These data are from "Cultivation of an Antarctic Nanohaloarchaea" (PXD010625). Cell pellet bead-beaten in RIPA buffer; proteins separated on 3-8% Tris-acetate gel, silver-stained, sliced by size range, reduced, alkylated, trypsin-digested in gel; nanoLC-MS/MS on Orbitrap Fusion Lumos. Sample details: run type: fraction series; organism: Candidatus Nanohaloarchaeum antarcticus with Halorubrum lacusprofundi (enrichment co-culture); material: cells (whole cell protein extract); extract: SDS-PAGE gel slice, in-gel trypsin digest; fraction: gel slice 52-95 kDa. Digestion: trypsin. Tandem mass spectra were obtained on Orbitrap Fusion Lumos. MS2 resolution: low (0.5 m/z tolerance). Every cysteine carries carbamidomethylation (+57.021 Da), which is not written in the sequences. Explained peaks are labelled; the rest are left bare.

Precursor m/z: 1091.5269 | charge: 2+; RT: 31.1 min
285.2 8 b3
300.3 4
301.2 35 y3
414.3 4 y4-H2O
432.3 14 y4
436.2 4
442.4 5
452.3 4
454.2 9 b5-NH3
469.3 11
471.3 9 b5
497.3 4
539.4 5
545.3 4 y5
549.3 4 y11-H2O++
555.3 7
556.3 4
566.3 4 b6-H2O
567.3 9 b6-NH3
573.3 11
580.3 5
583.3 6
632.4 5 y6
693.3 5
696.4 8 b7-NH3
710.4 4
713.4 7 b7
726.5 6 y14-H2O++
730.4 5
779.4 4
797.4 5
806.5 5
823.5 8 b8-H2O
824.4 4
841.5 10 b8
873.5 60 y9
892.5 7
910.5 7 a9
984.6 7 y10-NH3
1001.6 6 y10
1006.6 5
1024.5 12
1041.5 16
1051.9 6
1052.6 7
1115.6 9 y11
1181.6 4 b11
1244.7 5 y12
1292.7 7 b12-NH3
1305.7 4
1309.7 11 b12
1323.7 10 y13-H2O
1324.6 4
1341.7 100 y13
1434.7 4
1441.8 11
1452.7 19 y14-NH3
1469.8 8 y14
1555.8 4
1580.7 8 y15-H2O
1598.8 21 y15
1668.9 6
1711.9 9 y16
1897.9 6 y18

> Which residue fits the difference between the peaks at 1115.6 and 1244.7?
Difference 129.1, in line with glutamate (E) (residue mass 129.0).

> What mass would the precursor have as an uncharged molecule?
Taking the proton mass 1.00728 off the m/z and then multiplying by 2 gives 2181.039 Da.

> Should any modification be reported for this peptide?
None to report.

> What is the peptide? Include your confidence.
  NGLGEIEQPENQPGSSIMPGK | high, 85%
  NGLGELEQPENQPGSSIMPGK | very low, 15%
Leucine and isoleucine cannot be told apart here.

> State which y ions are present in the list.
y3, y4, y5, y6, y9, y10, y11, y12, y13, y14, y15, y16 and y18.

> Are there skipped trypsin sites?
No.

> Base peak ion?
The peak at m/z 1341.7 is the ion y13, which here means the last 13 residues (PENQPGSSIMPGK), charge 1+.

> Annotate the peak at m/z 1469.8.
m/z 1469.8 is labelled y14, which refers to the last 14 residues (QPENQPGSSIMPGK), charge 1+.